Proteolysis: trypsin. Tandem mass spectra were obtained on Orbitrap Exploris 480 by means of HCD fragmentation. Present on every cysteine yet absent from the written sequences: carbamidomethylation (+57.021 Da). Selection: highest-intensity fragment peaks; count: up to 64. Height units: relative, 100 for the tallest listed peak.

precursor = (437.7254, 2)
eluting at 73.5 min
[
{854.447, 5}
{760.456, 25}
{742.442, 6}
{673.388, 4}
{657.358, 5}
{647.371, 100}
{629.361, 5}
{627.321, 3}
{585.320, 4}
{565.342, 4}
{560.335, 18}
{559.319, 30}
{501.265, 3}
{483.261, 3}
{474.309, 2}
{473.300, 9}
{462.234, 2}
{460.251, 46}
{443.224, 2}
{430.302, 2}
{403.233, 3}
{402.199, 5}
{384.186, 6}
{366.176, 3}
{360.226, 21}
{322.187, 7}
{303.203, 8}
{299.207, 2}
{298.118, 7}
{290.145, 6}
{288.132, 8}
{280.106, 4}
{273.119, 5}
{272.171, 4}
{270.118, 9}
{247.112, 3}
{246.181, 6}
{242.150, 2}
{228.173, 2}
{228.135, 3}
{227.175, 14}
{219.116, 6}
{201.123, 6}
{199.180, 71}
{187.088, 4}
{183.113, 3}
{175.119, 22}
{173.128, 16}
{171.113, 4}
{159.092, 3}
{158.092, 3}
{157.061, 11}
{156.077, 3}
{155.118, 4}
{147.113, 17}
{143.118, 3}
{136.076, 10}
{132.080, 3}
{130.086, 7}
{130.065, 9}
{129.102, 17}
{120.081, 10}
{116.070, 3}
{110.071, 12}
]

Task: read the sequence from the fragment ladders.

Neutral mass 873.436 Da (precursor m/z 437.7254, 2+).

Reading from the C-terminal end, the y series starts at water plus a proton (19.018):
y1 175.119: +156.101 = R
y2 290.145: +115.026 = D
y3 403.233: +113.088 = L/I
y4 460.251: +57.018 = G
y5 559.319: +99.068 = V
MH+ minus the last y ion: 315.12 = a mass that would fit E + W

Putting the steps together: [315.12]VGLDR. This is not a full sequence. L stands for leucine or isoleucine, which have the same mass.

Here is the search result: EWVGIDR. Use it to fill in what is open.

315.12: EW, 315.122 by calculation
Calculated mass 873.434 Da; observed 873.436 Da.

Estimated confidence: very high, 99%
Fragment annotation: 460.251 = y4, 559.319 = y5, 175.119 = y1, 288.132 = a2, 298.118 = b2-H2O, 290.145 = y2, 273.119 = y2-NH3, 403.233 = y3, 158.092 = y1-NH3, 159.092 = immonium W, 443.224 = y4-NH3
Probable co-eluting peptide: LLSSLGGVK, 2+, precursor 437.27. Ions: 147.113 = y1, 227.175 = b2, 246.181 = y2, 303.203 = y3, 360.226 = y4, 647.371 = y7, 760.456 = y8